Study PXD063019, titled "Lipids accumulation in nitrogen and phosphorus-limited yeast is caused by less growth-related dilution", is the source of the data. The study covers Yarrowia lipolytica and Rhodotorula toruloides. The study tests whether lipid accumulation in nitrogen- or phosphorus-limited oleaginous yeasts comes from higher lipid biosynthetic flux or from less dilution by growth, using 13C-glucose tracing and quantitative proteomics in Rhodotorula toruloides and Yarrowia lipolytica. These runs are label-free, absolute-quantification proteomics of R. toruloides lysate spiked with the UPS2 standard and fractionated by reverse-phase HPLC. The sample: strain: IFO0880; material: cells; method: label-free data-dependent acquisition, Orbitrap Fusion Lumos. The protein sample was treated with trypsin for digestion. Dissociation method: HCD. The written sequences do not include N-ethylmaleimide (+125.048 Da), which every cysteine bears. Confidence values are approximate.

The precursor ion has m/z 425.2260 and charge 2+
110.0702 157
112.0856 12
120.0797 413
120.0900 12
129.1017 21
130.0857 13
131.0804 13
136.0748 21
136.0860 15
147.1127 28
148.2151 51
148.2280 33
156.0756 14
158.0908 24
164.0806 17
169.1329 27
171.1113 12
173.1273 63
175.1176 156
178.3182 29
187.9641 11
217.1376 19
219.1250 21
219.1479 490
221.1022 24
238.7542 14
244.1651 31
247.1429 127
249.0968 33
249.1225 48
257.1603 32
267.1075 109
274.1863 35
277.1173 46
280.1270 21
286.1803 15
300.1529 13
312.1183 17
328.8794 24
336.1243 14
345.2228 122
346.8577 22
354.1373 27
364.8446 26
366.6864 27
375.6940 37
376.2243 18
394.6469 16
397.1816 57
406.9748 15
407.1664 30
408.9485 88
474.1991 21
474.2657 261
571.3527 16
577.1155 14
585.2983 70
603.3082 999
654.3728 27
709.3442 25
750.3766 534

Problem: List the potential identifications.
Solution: VFEEAVR
How sure: very high

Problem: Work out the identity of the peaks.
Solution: 112.0856 immonium R-NH3, 120.0797 immonium F, 158.0908 y1-NH3, 171.1113 internal AV, 175.1176 y1, 219.1479 a2, 247.1429 b2, 249.1225 internal FE-CO, 257.1603 y2-NH3, 274.1863 y2, 277.1173 internal FE, 300.1529 internal EAV, 345.2228 y3, 366.6864 y6-H2O 2+, 375.6940 y6 2+, 474.2657 y4, 585.2983 y5-H2O, 603.3082 y5, 750.3766 y6

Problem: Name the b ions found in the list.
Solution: b2.

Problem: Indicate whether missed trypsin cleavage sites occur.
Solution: None present.

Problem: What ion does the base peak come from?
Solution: Assignment for m/z 603.3082: y5, i.e. the last 5 residues (EEAVR), charge 1+.

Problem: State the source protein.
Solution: Ran-interacting Mog1 protein (AAT19DRAFT_15564, A0A2T0A7M3, Rhodotorula toruloides), residues 171 to 177; number of other genes with the same peptide: 1.